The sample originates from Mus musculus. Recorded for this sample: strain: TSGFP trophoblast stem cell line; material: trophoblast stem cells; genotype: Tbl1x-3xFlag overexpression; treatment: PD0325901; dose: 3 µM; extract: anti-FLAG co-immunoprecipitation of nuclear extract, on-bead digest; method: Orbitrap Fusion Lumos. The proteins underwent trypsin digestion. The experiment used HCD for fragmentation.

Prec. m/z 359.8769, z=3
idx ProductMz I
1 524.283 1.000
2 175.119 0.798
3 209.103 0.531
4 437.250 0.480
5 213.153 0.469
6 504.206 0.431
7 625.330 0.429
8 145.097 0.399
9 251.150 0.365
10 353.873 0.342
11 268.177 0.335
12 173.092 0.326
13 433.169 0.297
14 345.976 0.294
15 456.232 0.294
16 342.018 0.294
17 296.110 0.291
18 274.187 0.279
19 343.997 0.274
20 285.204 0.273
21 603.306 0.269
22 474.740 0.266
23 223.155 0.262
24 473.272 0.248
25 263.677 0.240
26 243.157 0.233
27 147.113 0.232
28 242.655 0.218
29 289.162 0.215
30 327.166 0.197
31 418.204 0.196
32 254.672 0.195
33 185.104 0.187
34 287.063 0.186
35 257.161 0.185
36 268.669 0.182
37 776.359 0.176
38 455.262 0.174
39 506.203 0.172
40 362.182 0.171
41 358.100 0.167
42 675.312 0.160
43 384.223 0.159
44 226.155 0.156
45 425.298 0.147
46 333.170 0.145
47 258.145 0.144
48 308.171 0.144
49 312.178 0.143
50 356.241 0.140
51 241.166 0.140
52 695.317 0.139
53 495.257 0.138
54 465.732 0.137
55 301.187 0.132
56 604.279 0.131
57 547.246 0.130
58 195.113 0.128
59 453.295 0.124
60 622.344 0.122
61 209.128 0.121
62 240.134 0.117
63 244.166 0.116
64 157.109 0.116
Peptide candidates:
  RKPATSYVR: 99%
Elemental formula: C47H80N16O13
Error: -0.2 ppm
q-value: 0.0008
Taxon: Mus musculus
Specificity: one end was not made by the enzyme
Order not fixed by the main ion series: R1-K2, P3-A4
What each peak is:
y1 175.12
y2 274.19
y3 437.25
y4 524.28
y5 625.33
b2 285.20
b4 453.30
y1-H2O 157.11
y2-NH3 257.16
b2-NH3 268.18
b5-H2O++ 268.67
a4 425.30
prec-H2O+++ 353.87